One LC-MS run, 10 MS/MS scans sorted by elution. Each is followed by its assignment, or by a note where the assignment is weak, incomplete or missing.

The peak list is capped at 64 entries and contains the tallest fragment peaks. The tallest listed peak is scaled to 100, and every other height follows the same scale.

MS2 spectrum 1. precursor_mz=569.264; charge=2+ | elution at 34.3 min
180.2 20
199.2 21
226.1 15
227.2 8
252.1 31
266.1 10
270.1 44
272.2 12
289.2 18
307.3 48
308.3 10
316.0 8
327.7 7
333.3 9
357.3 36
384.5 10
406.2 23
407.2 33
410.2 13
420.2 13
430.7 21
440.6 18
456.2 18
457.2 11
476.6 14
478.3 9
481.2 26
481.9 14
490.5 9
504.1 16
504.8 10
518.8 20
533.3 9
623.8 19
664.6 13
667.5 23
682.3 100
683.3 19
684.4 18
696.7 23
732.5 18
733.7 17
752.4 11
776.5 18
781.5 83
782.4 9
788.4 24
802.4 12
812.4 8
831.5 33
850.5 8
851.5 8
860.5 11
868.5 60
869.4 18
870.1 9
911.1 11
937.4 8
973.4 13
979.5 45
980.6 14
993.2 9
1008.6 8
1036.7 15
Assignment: TGE[Dehydrated]SVEFVC[Carbamidomethyl]K
Reliability: high, 85%
Monoisotopic mass: 1136.5172 Da; Matched intensity: 53%; Precursor neutral mass: 1136.513 Da; Order not fixed by the main ion series: E6-F7, C9-K10
Peak labels: 252.1 (b3-H2O+) | 270.1 (b3+) | 289.2 (y2-H2O+) | 307.3 (y2+) | 357.3 (b4+) | 406.2 (y3+) | 456.2 (b5+) | 490.5 (y8++) | 518.8 (y9++) | 682.3 (y5+) | 683.3 (y5+ isotope) | 732.5 (b7+) | 781.5 (y6+) | 782.4 (y6+ isotope) | 831.5 (b8+) | 850.5 (y7-H2O+) | 868.5 (y7+) | 869.4 (y7+ isotope) | 973.4 (b9-H2O+) | 979.5 (y8+) | 980.6 (y8+ isotope)

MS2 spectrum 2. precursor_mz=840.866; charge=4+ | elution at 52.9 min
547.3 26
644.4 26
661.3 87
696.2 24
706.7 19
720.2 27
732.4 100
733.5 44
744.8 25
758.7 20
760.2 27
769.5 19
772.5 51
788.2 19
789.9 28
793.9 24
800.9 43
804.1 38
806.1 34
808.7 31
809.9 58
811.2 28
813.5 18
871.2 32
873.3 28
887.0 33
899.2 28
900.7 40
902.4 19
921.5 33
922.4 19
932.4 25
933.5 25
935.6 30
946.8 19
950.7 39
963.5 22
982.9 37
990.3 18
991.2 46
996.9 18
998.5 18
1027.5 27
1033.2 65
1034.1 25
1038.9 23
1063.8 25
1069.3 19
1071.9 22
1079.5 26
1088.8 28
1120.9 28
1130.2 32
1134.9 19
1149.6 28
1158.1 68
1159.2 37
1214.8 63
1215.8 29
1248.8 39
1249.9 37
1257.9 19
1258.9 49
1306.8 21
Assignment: M[Oxidation]VQEQC[Carbamidomethyl]C[Carbamidomethyl]HSQLEELHC[Carbamidomethyl]ATGISLANEQDR with an M+1 precursor
Reliability: moderate, 75%
Precursor neutral mass: 3359.435 Da (M+1 peak)
Peak labels: 547.3 (y4+) | 661.3 (y5+) | 696.2 (b16+++) | 732.4 (y6+) | 733.5 (y6+ isotope) | 772.5 (b19+++) | 900.7 (b23+++) | 932.4 (y8+) | 1027.5 (y9-H2O+) | 1158.1 (b19++) | 1214.8 (b20++)

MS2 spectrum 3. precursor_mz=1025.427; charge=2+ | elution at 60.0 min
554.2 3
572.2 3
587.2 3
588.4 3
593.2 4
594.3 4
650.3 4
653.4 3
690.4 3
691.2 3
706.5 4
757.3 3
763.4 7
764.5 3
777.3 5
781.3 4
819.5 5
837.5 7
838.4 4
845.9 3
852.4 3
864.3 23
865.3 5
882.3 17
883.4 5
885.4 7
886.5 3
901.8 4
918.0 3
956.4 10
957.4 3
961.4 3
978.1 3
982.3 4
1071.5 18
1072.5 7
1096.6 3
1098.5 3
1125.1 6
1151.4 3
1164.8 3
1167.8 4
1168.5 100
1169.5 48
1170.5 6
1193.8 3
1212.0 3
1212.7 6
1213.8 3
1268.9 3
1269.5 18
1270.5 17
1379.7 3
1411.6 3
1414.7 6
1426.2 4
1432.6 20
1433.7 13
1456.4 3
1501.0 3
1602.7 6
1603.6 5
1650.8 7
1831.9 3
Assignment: GGDVASMYTPN[Deamidated]AQYC[Carbamidomethyl]QMR
Reliability: moderate, 70%
Other possibilities: GGDVASMYTPNAQ[Deamidated]YC[Carbamidomethyl]QMR (very low, 25%)
Precursor neutral mass: 2048.839 Da
Peak labels under the best match: 594.3 (y4+) | 757.3 (y5+) | 763.4 (b8-H2O+) | 764.5 (b8-H2O+ isotope) | 781.3 (b8+) | 864.3 (b9-H2O+) | 865.3 (b9-H2O+ isotope) | 882.3 (b9+) | 883.4 (b9+ isotope) | 885.4 (y6+) | 886.5 (y6+ isotope) | 956.4 (y7+) | 957.4 (y7+ isotope) | 961.4 (b10-H2O+) | 1071.5 (y8+) | 1072.5 (y8+ isotope) | 1151.4 (y9-NH3+) | 1168.5 (y9+) | 1169.5 (y9+ isotope) | 1269.5 (y10+) | 1270.5 (y10+ isotope) | 1414.7 (y11-H2O+) | 1432.6 (y11+) | 1433.7 (y11+ isotope)

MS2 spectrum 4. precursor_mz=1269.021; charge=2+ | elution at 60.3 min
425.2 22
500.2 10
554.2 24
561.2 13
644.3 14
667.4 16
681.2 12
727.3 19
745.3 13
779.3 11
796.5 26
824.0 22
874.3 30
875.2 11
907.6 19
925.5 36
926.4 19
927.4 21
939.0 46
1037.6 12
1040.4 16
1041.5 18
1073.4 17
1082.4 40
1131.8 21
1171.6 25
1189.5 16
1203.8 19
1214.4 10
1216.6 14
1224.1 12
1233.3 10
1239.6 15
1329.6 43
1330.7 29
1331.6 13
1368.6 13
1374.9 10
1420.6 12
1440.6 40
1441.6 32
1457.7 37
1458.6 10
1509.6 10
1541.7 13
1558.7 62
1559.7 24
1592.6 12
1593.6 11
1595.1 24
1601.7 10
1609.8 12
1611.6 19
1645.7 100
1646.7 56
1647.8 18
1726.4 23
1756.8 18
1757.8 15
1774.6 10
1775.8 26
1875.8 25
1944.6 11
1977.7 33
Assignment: [Formyl]-SC[Carbamidomethyl]VGETTESTQC[Carbamidomethyl]EDEELEHLR
Reliability: moderate, 75%
Other possibilities: S[Formyl]C[Carbamidomethyl]VGETTESTQC[Carbamidomethyl]EDEELEHLR (very low, 10%)
Precursor neutral mass: 2536.027 Da
Peak labels under the best match: 425.2 (y3+) | 554.2 (y4+) | 561.2 (b5+) | 644.3 (b6-H2O+) | 667.4 (y5+) | 745.3 (b7-H2O+) | 796.5 (y6+) | 874.3 (b8-H2O+) | 875.2 (b8-H2O+ isotope) | 925.5 (y7+) | 926.4 (y7+ isotope) | 1040.4 (y8+) | 1082.4 (y18++) | 1329.6 (y10+) | 1330.7 (y10+ isotope) | 1368.6 (b12+) | 1440.6 (y11-NH3+) | 1441.6 (y11-NH3+ isotope) | 1457.7 (y11+) | 1458.6 (y11+ isotope) | 1541.7 (y12-NH3+) | 1558.7 (y12+) | 1559.7 (y12+ isotope) | 1645.7 (y13+) | 1646.7 (y13+ isotope) | 1756.8 (y14-H2O+) | 1757.8 (y14-H2O+ isotope) | 1774.6 (y14+) | 1875.8 (y15+)

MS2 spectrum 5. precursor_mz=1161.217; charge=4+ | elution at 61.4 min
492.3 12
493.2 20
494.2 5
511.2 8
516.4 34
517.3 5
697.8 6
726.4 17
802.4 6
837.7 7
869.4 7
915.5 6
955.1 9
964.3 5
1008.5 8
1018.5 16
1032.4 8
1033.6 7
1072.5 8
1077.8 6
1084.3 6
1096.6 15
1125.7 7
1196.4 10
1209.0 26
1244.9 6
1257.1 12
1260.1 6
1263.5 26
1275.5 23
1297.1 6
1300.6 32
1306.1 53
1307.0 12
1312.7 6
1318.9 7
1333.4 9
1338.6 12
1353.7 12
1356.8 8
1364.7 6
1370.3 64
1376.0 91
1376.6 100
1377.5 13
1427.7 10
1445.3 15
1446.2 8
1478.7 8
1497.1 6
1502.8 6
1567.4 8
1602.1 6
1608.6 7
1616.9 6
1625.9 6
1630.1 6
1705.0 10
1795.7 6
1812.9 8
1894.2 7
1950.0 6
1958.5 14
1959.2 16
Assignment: HLVC[Carbamidomethyl]N[Deamidated]GDQDC[Carbamidomethyl]LDGSDEDDC[Carbamidomethyl]EDVRAIDEDC[Carbamidomethyl]SQYEPIPGSQK
Reliability: very low, 20%
Other possibilities: HLVC[Carbamidomethyl]NGDQDC[Carbamidomethyl]LDGSDEDDC[Carbamidomethyl]EDVRAIDEDC[Carbamidomethyl]SQ[Deamidated]YEPIPGSQK (very low, 15%)
Precursor neutral mass: 4640.839 Da
Peak labels under the best match: 492.3 (b4-H2O+) | 516.4 (y5+) | 517.3 (y5+ isotope) | 726.4 (y7+) | 1018.5 (y9+) | 1096.6 (y19++) | 1209.0 (b31+++) | 1263.5 (b32+++) | 1275.5 (b22++) | 1306.1 (b33+++) | 1338.6 (b34+++) | 1353.7 (b23++) | 1370.3 (b35-H2O+++) | 1376.6 (y12-NH3+ or b35+++) | 1427.7 (b37+++) | 1705.0 (b29++) | 1812.9 (b31++) | 1894.2 (b32++) | 1959.2 (b33++)

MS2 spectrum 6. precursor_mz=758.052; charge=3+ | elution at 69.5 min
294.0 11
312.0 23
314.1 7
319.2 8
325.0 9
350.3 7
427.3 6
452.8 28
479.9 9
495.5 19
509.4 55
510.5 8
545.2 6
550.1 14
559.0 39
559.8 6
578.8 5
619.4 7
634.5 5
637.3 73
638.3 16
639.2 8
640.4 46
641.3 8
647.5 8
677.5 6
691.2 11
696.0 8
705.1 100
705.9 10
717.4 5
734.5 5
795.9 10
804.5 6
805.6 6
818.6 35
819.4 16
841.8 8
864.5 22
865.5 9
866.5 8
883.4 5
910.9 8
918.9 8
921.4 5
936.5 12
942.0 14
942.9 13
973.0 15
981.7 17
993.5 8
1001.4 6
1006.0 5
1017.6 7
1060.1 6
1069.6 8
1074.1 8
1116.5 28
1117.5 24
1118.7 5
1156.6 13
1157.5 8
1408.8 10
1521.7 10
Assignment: EGAIHRE[Dehydrated]ELVYELNPLDHR
Reliability: very low, 35%
Other possibilities: EGAIHREE[Dehydrated]LVYELNPLDHR (very low, 35%); E[Dehydrated]GAIHREELVYELNPLDHR (very low, 15%)
Precursor neutral mass: 2271.134 Da
Peak labels under the best match: 312.0 (y2+) | 319.2 (y5++) | 427.3 (y3+) | 452.8 (b8++) | 509.4 (b9++) | 559.0 (b10++) | 578.8 (y9++) | 637.3 (y5+) | 638.3 (y5+ isotope) | 640.4 (b11++) | 696.0 (b12-H2O++ or y17+++) | 705.1 (b12++) | 795.9 (y13-H2O++) | 818.6 (b14++) | 864.5 (y7+) | 865.5 (y7+ isotope) | 993.5 (y8+) | 1017.6 (b9+) | 1116.5 (b10+) | 1117.5 (b10+ isotope) | 1156.6 (y9+) | 1157.5 (y9+ isotope) | 1408.8 (b12+) | 1521.7 (b13+)

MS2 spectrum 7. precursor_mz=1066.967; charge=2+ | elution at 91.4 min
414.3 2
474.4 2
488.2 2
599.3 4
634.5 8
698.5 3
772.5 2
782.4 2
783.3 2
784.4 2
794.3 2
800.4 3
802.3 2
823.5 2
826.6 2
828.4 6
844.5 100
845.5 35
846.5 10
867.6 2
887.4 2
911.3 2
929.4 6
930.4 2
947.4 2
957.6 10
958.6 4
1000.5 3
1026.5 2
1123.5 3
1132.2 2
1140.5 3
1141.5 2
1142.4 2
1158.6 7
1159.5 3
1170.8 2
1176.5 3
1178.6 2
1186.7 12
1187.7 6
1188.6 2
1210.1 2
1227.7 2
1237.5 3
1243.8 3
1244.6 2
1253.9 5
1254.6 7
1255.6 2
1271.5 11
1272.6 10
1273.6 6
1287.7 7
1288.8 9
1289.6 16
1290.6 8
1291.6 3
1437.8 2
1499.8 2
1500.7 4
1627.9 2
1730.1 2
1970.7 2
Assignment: EC[Carbamidomethyl]D[Dehydrated]TDGWTNDIPIC[Carbamidomethyl]EVVK
Reliability: very low, 15%
Other possibilities: EC[Carbamidomethyl]DTD[Dehydrated]GWTNDIPIC[Carbamidomethyl]EVVK (very low, 10%); EC[Carbamidomethyl]DT[Dehydrated]DGWTNDIPIC[Carbamidomethyl]EVVK (very low, 10%)
Precursor neutral mass: 2131.919 Da
Peak labels under the best match: 474.4 (y4+) | 488.2 (b4+) | 634.5 (y5+) | 828.4 (b7-H2O+) | 844.5 (y7+) | 845.5 (y7+ isotope) | 929.4 (b8-H2O+) | 930.4 (b8-H2O+ isotope) | 957.6 (y8+) | 958.6 (y8+ isotope) | 1158.6 (b10-H2O+) | 1176.5 (b10+) | 1186.7 (y10+) | 1187.7 (y10+ isotope) | 1271.5 (b11-H2O+) | 1287.7 (y11+) | 1289.6 (b11+) | 1290.6 (b11+ isotope) | 1499.8 (b13+)

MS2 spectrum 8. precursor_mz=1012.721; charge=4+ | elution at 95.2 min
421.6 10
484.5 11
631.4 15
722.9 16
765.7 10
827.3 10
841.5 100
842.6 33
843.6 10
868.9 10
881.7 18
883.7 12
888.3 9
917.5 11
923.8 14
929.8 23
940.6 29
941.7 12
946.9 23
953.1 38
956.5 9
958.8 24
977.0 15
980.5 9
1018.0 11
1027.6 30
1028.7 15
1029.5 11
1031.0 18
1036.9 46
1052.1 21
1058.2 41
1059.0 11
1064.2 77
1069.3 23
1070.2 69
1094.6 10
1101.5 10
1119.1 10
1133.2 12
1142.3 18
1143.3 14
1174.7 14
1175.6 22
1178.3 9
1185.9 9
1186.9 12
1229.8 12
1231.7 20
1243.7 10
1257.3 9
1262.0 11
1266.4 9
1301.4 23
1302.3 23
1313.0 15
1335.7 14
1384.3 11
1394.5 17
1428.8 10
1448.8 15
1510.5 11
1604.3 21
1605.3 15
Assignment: TDFYKDLTSLGHNENQQGSFSSQGGSSFSVPIFYSSK with an M+1 precursor
Reliability: low, 40%
Other possibilities: TDFYKDLTSLGHNEN[Deamidated]QQGSFSSQGGSSFSVPIFYSSK (very low, 20%); TDFYKDLTSLGHN[Deamidated]ENQQGSFSSQGGSSFSVPIFYSSK (very low, 20%)
Precursor neutral mass: 4046.855 Da (M+1 peak)
Peak labels under the best match: 631.4 (y5+) | 841.5 (y7+) | 842.6 (y7+ isotope) | 881.7 (b24+++) | 929.8 (b26+++) | 940.6 (y8+) | 941.7 (y8+ isotope) | 956.5 (y18++ or a8+) | 958.8 (b27+++) | 1027.6 (y9+) | 1036.9 (b29+++) | 1133.2 (b20-H2O++) | 1142.3 (b20++) | 1174.7 (y10+) | 1185.9 (b21++) | 1243.7 (y11-H2O+)

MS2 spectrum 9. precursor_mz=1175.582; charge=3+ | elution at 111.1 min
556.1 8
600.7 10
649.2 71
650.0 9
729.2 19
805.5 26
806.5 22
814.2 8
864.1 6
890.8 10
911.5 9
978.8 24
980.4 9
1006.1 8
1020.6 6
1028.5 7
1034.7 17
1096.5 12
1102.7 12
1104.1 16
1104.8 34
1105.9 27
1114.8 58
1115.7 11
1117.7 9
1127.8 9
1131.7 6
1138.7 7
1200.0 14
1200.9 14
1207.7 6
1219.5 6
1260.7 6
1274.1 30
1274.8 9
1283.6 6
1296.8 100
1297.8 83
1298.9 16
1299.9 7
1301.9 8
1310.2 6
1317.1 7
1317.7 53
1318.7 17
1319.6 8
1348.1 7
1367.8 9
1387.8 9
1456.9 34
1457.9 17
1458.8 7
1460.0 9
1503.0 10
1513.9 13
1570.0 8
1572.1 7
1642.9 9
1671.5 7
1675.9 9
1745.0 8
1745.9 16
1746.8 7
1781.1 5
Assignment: C[Carbamidomethyl]TEEGKWSPELPVC[Carbamidomethyl]APIIC[Carbamidomethyl]PPPSIPTFATLR with an M+1 precursor
Reliability: low, 40%
Precursor neutral mass: 3523.724 Da (M+1 peak)
Peak labels: 600.7 (y11++) | 649.2 (y12++) | 729.2 (y13++) | 805.5 (y7+) | 864.1 (b15-H2O++) | 890.8 (y16++) | 1006.1 (y18++) | 1034.7 (b18++) | 1102.7 (y10+) | 1104.1 (y20++) | 1114.8 (b19++) | 1200.0 (y11+) | 1274.1 (y23++) | 1296.8 (y12+) | 1297.8 (y12+ isotope) | 1317.7 (b11+) | 1318.7 (b11+ isotope) | 1456.9 (y13+) | 1457.9 (y13+ isotope) | 1503.0 (y27++) | 1513.9 (b13+) | 1570.0 (y14+) | 1745.0 (b15+)

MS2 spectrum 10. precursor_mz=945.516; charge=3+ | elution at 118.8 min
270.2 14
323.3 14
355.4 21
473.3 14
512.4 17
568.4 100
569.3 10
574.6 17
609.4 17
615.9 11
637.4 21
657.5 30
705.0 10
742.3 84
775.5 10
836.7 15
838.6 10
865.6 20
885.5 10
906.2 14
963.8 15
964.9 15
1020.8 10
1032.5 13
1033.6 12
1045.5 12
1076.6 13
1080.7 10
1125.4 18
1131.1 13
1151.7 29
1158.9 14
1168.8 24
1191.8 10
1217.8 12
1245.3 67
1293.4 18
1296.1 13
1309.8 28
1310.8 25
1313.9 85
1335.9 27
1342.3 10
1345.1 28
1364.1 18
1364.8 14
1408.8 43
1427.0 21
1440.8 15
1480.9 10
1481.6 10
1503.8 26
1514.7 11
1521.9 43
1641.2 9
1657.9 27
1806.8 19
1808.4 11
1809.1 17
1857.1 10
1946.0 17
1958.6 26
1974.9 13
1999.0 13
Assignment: [Formyl]-LAQKVPTADLEDVLPLAEDITNILSK
Reliability: low, 40%
Precursor neutral mass: 2833.526 Da
Peak labels: 323.3 (b3-H2O+) | 568.4 (b5+) | 569.3 (b5+ isotope) | 574.6 (y5+) | 657.5 (y12++ or y6-H2O+) | 705.0 (b13++ or y13-H2O++) | 885.5 (y16++ or y8-H2O+) | 1080.7 (b20++) | 1125.4 (y21-H2O++) | 1131.1 (b21++) | 1309.8 (b12+) | 1310.8 (b12+ isotope) | 1313.9 (y12+) | 1335.9 (b25-H2O++) | 1345.1 (b25++) | 1408.8 (b13+) | 1427.0 (y13+) | 1521.9 (b14+)

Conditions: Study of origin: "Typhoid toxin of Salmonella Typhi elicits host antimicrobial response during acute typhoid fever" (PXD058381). The specimen is from Homo sapiens. Plasma proteomics of human participants challenged with wild-type toxigenic or toxin-negative Salmonella Typhi, compared with uninfected baseline samples. The study asks which host proteins are released in response to typhoid toxin during bacteraemia. Sample details: material: blood plasma, immunodepleted of 14 abundant proteins. Enzyme used for proteolysis: trypsin. Precursors were fragmented using CID; instrument: LTQ Orbitrap Elite. MS2 resolution: low (0.5 m/z tolerance).